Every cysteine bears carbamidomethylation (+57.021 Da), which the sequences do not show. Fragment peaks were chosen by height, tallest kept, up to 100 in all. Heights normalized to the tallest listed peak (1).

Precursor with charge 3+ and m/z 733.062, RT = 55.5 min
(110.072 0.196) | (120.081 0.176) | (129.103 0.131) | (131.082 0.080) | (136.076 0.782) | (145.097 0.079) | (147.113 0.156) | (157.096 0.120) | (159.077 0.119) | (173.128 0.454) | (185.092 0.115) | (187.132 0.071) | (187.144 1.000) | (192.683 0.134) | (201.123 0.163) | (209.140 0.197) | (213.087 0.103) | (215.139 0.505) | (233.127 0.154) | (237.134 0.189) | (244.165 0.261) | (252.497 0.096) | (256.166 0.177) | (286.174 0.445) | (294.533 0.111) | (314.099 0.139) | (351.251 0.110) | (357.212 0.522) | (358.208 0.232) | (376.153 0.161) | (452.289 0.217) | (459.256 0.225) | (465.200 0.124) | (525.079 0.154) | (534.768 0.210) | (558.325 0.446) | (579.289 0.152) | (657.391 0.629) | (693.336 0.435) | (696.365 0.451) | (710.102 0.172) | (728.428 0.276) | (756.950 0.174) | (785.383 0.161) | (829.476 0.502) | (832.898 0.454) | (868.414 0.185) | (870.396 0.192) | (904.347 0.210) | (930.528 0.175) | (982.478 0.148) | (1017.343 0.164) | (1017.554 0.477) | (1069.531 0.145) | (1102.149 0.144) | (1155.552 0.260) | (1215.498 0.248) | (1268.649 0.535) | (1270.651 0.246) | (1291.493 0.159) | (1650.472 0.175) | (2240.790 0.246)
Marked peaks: 129.103 = y1-H2O, 136.076 = imm Y, 147.113 = y1, 157.096 = internal SP-CO, 173.128 = internal LS-CO, 185.092 = internal SP, 187.144 = a2, 201.123 = internal LS, 215.139 = b2, 244.165 = y2, 256.166 = internal IAA, 286.174 = b3, 357.212 = b4, 358.208 = y3, 452.289 = b5-H2O, 459.256 = y4, 558.325 = y5, 657.391 = y6, 728.428 = y7, 829.476 = y8, 930.528 = b9, 1017.554 = b10
Candidate peptides: {"TIAALLSPYSYSTTAVVTNPK": "secure"}
Modifications: none; Backbone bonds with an ion: 13 of 20; Protein match: Transthyretin (TTR, P02766); Protein positions: 126-146; Organism: Homo sapiens; Measured neutral mass: 2196.164 Da; Order not shown by the fragments: T1-I2, L5-Y9, Y11-T13

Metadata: The biological source of the sample is Homo sapiens. Frag. method: HCD.